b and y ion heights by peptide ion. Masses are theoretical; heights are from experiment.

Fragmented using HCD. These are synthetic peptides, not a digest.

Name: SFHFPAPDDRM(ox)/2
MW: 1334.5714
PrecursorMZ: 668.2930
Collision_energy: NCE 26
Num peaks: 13
322.154 3 y2
372.167 56 b3
437.181 9 y3
482.713 1 y8(2+)
519.235 54 b4
551.243 28 y9(2+)
649.261 7 y5
687.325 2 b6
720.298 3 y6
817.351 100 y7
899.405 1 b8
964.419 24 y8
1014.432 1 b9

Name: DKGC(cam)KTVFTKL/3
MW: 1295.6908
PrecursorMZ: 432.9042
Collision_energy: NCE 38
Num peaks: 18
132.102 49 y1
244.129 19 b2
254.660 2 y4(2+)
260.197 100 y2
295.142 1 b5(2+)
301.151 12 b3
345.666 7 b6(2+)
361.245 43 y3
461.181 15 b4
508.313 39 y4
527.292 3 y9(2+)
589.276 16 b5
607.381 9 y5
690.324 4 b6
708.429 5 y6
789.392 3 b7
836.524 2 y7
936.461 2 b8

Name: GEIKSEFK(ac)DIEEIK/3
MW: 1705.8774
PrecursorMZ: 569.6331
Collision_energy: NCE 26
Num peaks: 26
147.113 12 y1
187.071 23 b2
260.197 16 y2
300.155 4 b3
316.187 3 y5(2+)
373.700 3 y6(2+)
389.239 6 y3
428.250 2 b4
458.753 15 y7(2+)
481.253 5 b8(2+)
515.282 4 b5
518.282 26 y4
532.287 10 y8(2+)
538.767 6 b9(2+)
631.366 26 y5
644.325 21 b6
704.372 37 y11(2+)
746.393 100 y6
760.914 77 y12(2+)
791.393 20 b7
916.499 17 y7
961.499 5 b8
1063.567 3 y8
1076.526 12 b9
1192.610 1 y9
1279.642 10 y10

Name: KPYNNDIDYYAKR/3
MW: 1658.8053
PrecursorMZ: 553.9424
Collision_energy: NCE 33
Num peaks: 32
175.119 28 y1
187.629 1 y3(2+)
226.155 10 b2
269.161 15 y4(2+)
303.214 10 y2
309.156 2 b5(2+)
350.692 36 y5(2+)
366.669 16 b6(2+)
374.251 52 y3
389.218 8 b3
408.206 12 y6(2+)
464.748 8 y7(2+)
480.725 3 b8(2+)
503.261 7 b4
522.261 2 y8(2+)
537.314 73 y4
579.283 2 y9(2+)
617.304 12 b5
636.304 8 y10(2+)
700.378 62 y5
717.836 12 y11(2+)
732.331 87 b6
766.362 29 y12(2+)
815.405 100 y6
845.415 9 b7
928.489 12 y7
960.442 38 b8
1043.516 6 y8
1123.505 8 b9
1157.559 6 y9
1271.601 8 y10
1434.665 2 y11

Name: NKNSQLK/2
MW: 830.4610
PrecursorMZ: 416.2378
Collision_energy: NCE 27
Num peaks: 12
147.113 27 y1
243.145 11 b2
260.197 12 y2
286.643 1 b5(2+)
357.188 6 b3
359.216 44 y6(2+)
388.255 2 y3
444.220 2 b4
475.287 22 y4
589.330 100 y5
685.363 7 b6
717.425 8 y6

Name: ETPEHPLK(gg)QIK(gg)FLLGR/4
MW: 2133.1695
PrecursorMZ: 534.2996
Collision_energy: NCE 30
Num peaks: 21
175.119 7 y1
231.098 13 b2
232.140 28 y2
303.192 3 y5(2+)
345.224 57 y3
346.156 2 b6(2+)
424.261 12 y6(2+)
458.309 48 y4
480.803 8 y7(2+)
514.316 6 y11(3+)
560.002 14 y12(3+)
603.016 4 y13(3+)
605.377 91 y5
635.367 100 y14(3+)
665.901 12 y9(2+)
669.050 5 y15(3+)
770.970 46 y11(2+)
839.499 16 y12(2+)
847.515 24 y6
960.599 7 y7
1088.657 4 y8

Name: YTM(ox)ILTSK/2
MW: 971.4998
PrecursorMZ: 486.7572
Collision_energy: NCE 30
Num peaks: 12
147.113 30 y1
234.145 29 y2
265.118 31 b2
335.193 58 y3
354.702 7 y6(2+)
405.225 35 y7(2+)
412.154 15 b3
448.277 46 y4
525.238 8 b4
561.361 63 y5
708.396 100 y6
809.444 75 y7

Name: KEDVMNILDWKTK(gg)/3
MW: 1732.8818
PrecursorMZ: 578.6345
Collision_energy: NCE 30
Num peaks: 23
258.145 3 b2
261.156 8 y1
302.144 3 b5(2+)
338.692 2 y4(2+)
359.165 12 b6(2+)
362.203 33 y2
373.172 3 b3
396.206 3 y5(2+)
415.707 5 b7(2+)
452.748 5 y6(2+)
472.240 23 b4
490.298 30 y3
603.281 25 b5
676.378 53 y4
717.324 87 b6
737.374 2 b12(2+)
791.405 100 y5
803.401 3 y12(2+)
830.408 70 b7
904.489 34 y6
943.492 3 b8
1017.573 2 y7
1058.519 7 b9

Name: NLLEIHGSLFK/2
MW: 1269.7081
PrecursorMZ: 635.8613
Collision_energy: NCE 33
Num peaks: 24
147.113 29 y1
228.134 100 b2
294.181 28 y2
341.218 53 b3
344.692 8 y6(2+)
401.235 12 y7(2+)
407.265 7 y3
465.756 6 y8(2+)
470.261 26 b4
494.297 11 y4
522.298 41 y9(2+)
551.319 50 y5
578.840 12 y10(2+)
583.345 4 b5
688.378 66 y6
720.404 5 b6
777.425 2 b7
801.462 44 y7
864.457 5 b8
930.504 65 y8
977.541 5 b9
1043.588 71 y9
1124.610 4 b10
1156.672 1 y10

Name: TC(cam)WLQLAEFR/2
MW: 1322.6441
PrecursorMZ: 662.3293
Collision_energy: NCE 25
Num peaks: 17
175.119 6 y1
262.086 100 b2
322.187 19 y2
448.165 45 b3
451.230 20 y3
522.267 39 y4
531.790 9 y8(2+)
561.249 17 b4
611.805 12 y9(2+)
635.351 40 y5
689.308 7 b5
763.410 66 y6
802.392 6 b6
873.429 3 b7
876.494 55 y7
1002.471 2 b8
1062.573 89 y8

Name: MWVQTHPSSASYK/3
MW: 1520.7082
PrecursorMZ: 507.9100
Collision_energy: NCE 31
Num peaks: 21
147.113 11 y1
310.176 7 y2
318.127 28 b2
370.185 11 y7(2+)
397.208 4 y3
417.195 2 b3
438.714 9 y8(2+)
468.245 2 y4
489.238 12 y9(2+)
545.254 8 b4
553.267 17 y10(2+)
555.277 4 y5
602.801 100 y11(2+)
642.309 8 y6
688.309 3 b12(2+)
695.841 55 y12(2+)
739.362 83 y7
876.421 14 y8
977.469 24 y9
1105.527 7 y10
1204.596 2 y11

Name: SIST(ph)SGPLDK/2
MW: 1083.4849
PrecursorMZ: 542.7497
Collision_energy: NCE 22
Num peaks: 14
147.113 3 y1
201.123 43 b2
262.140 6 y2
288.155 7 b3
442.692 15 y8(2+)
472.277 5 y4
499.234 4 y9(2+)
529.298 16 y5
556.201 2 b5
616.330 8 y6
797.344 6 y7
823.360 1 b8
884.376 100 y8
938.387 2 b9

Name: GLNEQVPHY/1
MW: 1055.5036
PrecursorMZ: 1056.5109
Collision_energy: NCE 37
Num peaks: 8
171.113 12 b2
285.156 23 b3
319.140 100 y2
414.198 22 b4
416.193 50 y3
515.261 2 y4
542.257 3 b5
641.325 2 b6

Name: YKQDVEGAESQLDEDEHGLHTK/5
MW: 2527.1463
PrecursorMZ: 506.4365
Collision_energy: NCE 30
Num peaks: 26
147.113 18 y1
248.160 21 y2
268.129 4 b4(2+)
292.166 12 b2
346.696 3 y6(2+)
385.219 6 y3
411.217 12 y7(2+)
420.224 4 b3
468.730 15 y8(2+)
510.735 13 b9(2+)
533.252 21 y9(2+)
535.251 27 b4
554.251 5 b10(2+)
555.325 20 y5
590.765 100 y10(2+)
634.320 5 b5
647.307 63 y11(2+)
665.308 5 y18(3+)
692.384 16 y6
711.336 5 y12(2+)
754.852 4 y13(2+)
763.362 14 b6
820.384 10 b7
821.426 7 y7
891.421 18 b8
1020.463 10 b9